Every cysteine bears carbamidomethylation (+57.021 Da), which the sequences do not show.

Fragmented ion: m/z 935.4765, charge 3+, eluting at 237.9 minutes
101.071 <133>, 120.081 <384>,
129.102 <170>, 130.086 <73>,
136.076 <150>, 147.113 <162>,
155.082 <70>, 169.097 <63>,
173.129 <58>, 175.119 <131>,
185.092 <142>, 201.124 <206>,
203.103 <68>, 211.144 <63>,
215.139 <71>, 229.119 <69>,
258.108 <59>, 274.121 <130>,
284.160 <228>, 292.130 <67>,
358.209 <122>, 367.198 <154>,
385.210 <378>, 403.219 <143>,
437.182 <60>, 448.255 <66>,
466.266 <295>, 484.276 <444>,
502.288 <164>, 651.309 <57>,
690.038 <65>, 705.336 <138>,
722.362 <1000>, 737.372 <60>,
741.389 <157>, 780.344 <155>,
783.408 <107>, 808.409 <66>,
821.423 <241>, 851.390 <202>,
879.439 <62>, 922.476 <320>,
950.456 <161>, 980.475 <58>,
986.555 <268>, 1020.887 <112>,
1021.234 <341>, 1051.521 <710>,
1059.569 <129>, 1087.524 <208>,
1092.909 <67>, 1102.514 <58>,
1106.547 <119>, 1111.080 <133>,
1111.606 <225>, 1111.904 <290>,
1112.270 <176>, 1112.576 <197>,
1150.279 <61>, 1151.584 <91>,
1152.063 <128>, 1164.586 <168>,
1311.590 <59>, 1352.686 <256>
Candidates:
#1 TTVTVPN[Deamidated]DGGPIEAVSTIETVPYWTR - 65%
#2 TTVTVPNDGGPIEAVSTIETVPYWTR isolated at M+1 - 25%
Either deamidation, or the instrument picked a heavier isotope.
From protein: Rac GTPase-activating protein 1 (RACGAP1, Q9H0H5)
Protein positions: 219-244
Taxon: Homo sapiens
Measured neutral mass: 2803.408 Da
Ion assignments (best match): y1 at 175.119; y5 at 722.362; y7 at 922.476; y8 at 1051.521; y11 at 1352.686; y21++ at 1152.063; b2 at 203.103; b4 at 403.219; b5 at 502.288; y5-NH3 at 705.336; b2-H2O at 185.092; b3-H2O at 284.160; b4-H2O at 385.210; b5-H2O at 484.276; internal GP at 155.082; internal TV-CO at 173.129; internal TV at 201.124; internal PI at 211.144; internal TI at 215.139; imm. Y at 136.076

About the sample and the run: Species of origin: Homo sapiens. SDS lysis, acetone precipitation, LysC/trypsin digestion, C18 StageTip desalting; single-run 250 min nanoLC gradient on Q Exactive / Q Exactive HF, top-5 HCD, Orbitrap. Sample details: material: cell line; strain: IOSE7675. Proteins were subjected to digestion with trypsin. The data were collected using HCD fragmentation.